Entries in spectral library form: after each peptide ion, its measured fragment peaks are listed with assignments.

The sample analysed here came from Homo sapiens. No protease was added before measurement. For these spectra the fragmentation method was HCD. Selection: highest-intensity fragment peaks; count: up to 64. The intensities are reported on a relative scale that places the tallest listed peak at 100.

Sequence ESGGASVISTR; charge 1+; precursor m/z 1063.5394
-----
112.087 <2> (immonium R-NH3)
116.167 <3>
118.168 <25>
118.178 <8>
158.092 <3>
175.119 <26> (y1)
178.261 <2>
255.109 <2>
259.140 <4>
265.870 <2>
273.120 <5> (int. SGGA)
276.167 <4> (y2)
313.114 <5>
328.161 <2>
346.173 <7>
354.178 <2>
356.157 <2>
360.151 <2>
363.199 <6> (y3)
370.171 <2>
372.187 <2>
374.165 <2> (a5)
384.151 <9> (b5-H2O)
400.148 <3>
402.161 <5> (b5)
441.205 <4>
443.185 <2>
453.173 <10>
456.208 <2>
459.265 <5>
471.183 <17> (b6-H2O)
476.281 <5> (y4)
489.196 <7> (b6)
499.215 <10>
524.250 <2>
525.230 <2>
542.259 <4>
552.242 <11>
553.226 <2>
560.267 <6> (a7)
570.252 <18> (b7-H2O)
575.355 <4> (y5)
588.262 <10> (b7)
662.384 <3> (y6)
673.354 <2> (a8)
683.339 <6> (b8-H2O)
701.349 <5> (b8)
733.415 <2> (y7)
770.374 <2> (b9-H2O)
790.438 <3> (y8)
847.464 <4> (y9)
934.496 <32> (y10)
971.488 <2>
998.484 <2>
1001.506 <2>
1003.493 <2>
1015.517 <5>
1019.520 <12>
1021.516 <5>
1027.522 <5>
1028.503 <6>
1033.529 <17>
1045.529 <100> (precursor-H2O)
1046.514 <13> (precursor-NH3)
-----
Posterior probability: 99%

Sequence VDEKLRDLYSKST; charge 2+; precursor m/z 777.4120
-----
129.102 <100>
136.061 <8>
136.075 <8> (immonium Y)
178.265 <18>
180.113 <6>
187.108 <6> (a2)
189.087 <7> (y2-H2O)
198.124 <9> (int. SK-H2O)
207.097 <8> (y2)
215.103 <16> (b2)
216.134 <58> (int. SK)
240.134 <8>
335.193 <21> (y3)
379.195 <5> (int. YSK)
422.224 <20> (y4)
552.806 <9>
558.313 <6>
566.806 <6> (b9^2+)
567.318 <21> (b5-H2O)
585.310 <8>
601.824 <5>
610.319 <11> (b10^2+)
610.832 <22>
611.342 <9>
624.834 <8>
661.362 <6> (y11-H2O^2+)
665.358 <13> (b11-H2O^2+)
670.366 <31> (y11^2+)
674.367 <88> (b11^2+)
693.874 <6>
694.882 <8>
698.367 <6> (y6)
699.871 <26>
708.878 <22> (b12-H2O^2+)
717.883 <74> (b12^2+)
726.882 <11>
727.383 <13>
741.425 <10> (b6)
746.412 <5>
749.355 <16>
759.426 <12>
763.413 <6>
768.408 <18> (precursor-H2O^2+)
768.907 <22> (precursor-NH3^2+)
856.456 <23> (b7)
876.493 <15>
918.501 <10>
941.538 <8> (a8)
969.532 <32> (b8)
987.528 <6>
1005.538 <12>
1033.536 <8>
1082.589 <13> (y9)
1104.606 <21> (a9)
1120.557 <9>
1132.600 <76> (b9)
1173.621 <7>
1191.633 <8> (a10)
1201.613 <25> (b10-H2O)
1210.669 <6> (y10)
1219.634 <60> (b10)
1236.661 <10>
1248.650 <6>
1347.718 <18> (b11)
-----
Posterior probability: 99%

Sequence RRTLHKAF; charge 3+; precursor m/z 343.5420
-----
110.071 <50> (immonium H)
120.081 <100> (immonium F)
129.102 <56>
157.109 <5> (b2^2+)
163.076 <4>
165.102 <7>
166.086 <54> (y1)
178.262 <8>
183.112 <3> (y3^2+)
193.634 <4>
201.123 <3>
202.079 <3>
204.951 <5>
207.632 <3> (b3^2+)
209.140 <5>
212.807 <5>
218.149 <4>
222.138 <4>
227.814 <4>
234.990 <4>
237.125 <6> (y2)
250.176 <5>
264.175 <4> (b4^2+)
264.837 <21>
266.161 <8> (int. HK)
271.186 <3>
273.844 <4>
279.185 <8>
282.512 <11>
284.048 <3>
288.516 <24>
297.697 <4>
310.193 <14>
311.694 <5>
318.706 <36>
324.192 <4> (b5-NH3^2+)
328.207 <6>
332.705 <22> (b5^2+)
341.217 <42>
347.213 <11>
361.026 <45>
367.226 <3>
374.740 <5>
375.740 <5>
379.967 <5>
388.237 <16> (b6-NH3^2+)
396.258 <4>
396.752 <55> (b6^2+)
418.273 <7>
418.770 <4>
419.264 <3>
423.266 <5> (b7-H2O^2+)
423.761 <9> (b7-NH3^2+)
432.270 <7> (b7^2+)
441.274 <23>
460.277 <3>
482.323 <8>
510.314 <17> (b4-NH3)
527.338 <6> (b4)
577.357 <3>
619.379 <6>
647.372 <15> (b5-NH3)
664.405 <4> (b5)
733.452 <4>
-----
Posterior probability: 99%

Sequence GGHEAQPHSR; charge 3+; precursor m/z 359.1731
-----
110.071 <100> (immonium H)
129.102 <48>
130.086 <5>
143.082 <11>
147.113 <8>
155.081 <6>
158.092 <5> (y1-NH3)
166.061 <5>
173.091 <5>
175.119 <34> (y1)
178.257 <7>
183.076 <7>
187.144 <5>
191.084 <4>
195.088 <6> (int. GH)
197.129 <11>
200.107 <11> (y3^2+)
207.124 <7> (int. PH-CO)
212.600 <5>
215.139 <6>
216.134 <6>
224.112 <5> (a3)
225.098 <9> (int. HS)
230.958 <7>
234.097 <8> (b3-H2O)
235.120 <16> (int. PH)
239.113 <6> (int. HE-CO)
248.159 <9>
248.635 <20> (y4^2+)
252.110 <18> (b3)
253.091 <8>
262.151 <42> (y2)
267.108 <9> (int. HE)
268.116 <5>
287.008 <13>
289.005 <23>
304.152 <12> (y5-NH3^2+)
315.484 <12>
321.159 <13> (y8^3+)
324.987 <11>
340.164 <5> (y9^3+)
341.018 <46>
342.998 <14>
344.977 <16>
352.199 <7>
353.156 <5> (a4)
361.026 <6>
361.243 <8>
363.141 <5> (b4-H2O)
370.209 <5>
375.199 <16>
381.152 <13> (b4)
382.182 <5> (y3-NH3)
395.182 <7>
399.210 <40> (y3)
416.259 <5>
432.246 <5>
452.191 <14> (b5)
469.214 <7>
479.236 <5> (y4-NH3)
488.278 <12>
496.263 <59> (y4)
607.291 <11> (y5-NH3)
616.377 <7>
-----
Posterior probability: 99%